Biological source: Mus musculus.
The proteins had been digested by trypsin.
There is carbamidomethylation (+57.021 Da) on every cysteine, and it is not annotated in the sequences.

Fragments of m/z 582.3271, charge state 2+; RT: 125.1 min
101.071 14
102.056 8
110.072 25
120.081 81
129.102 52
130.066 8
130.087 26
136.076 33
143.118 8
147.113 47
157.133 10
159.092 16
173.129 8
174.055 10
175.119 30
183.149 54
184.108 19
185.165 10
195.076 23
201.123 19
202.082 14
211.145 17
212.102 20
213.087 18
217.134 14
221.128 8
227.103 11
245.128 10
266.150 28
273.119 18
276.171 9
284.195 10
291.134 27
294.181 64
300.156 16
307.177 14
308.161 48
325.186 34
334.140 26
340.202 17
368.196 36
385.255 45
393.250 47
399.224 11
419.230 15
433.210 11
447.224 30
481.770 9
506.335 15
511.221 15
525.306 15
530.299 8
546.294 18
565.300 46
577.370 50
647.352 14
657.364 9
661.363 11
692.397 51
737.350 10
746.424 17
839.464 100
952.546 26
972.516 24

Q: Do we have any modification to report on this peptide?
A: None.

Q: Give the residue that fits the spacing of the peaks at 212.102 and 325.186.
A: The observed gap, 113.084, agrees with the residue mass of leucine or isoleucine (L/I), 113.084.

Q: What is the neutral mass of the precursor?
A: It comes to 1162.640 Da, via (m/z − 1.00728) × 2.

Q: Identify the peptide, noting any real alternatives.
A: NPIFDAIVFK (confidence 99%)

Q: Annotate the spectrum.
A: y7 839.464, imm F 120.081, y2 294.181, internal PI-CO 183.149, y1-H2O 129.102, y6 692.397, y5 577.370, b3-NH3 308.161, y1 147.113, y3 393.250, b3 325.186, internal IFDA 447.224, y8 952.546, internal FDA 334.140, y1-NH3 130.087, b2-NH3 195.076, b2 212.102, a2 184.108, internal PI 211.145, internal DAI 300.156, y9++ 525.306, y4 506.335, b3-H2O 307.177, internal DAIV 399.224, internal AIV 284.195, internal PIFDAI 657.364, y2-H2O 276.171

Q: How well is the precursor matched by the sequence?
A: Theoretical m/z = 582.3266, thus error = +0.9 ppm.

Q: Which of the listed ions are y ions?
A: y1, y2, y3, y4, y5, y6, y7, y8 and y9.

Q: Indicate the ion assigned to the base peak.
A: The peak at m/z 839.464 belongs to y7, i.e. the last 7 residues (FDAIVFK), charge 1+.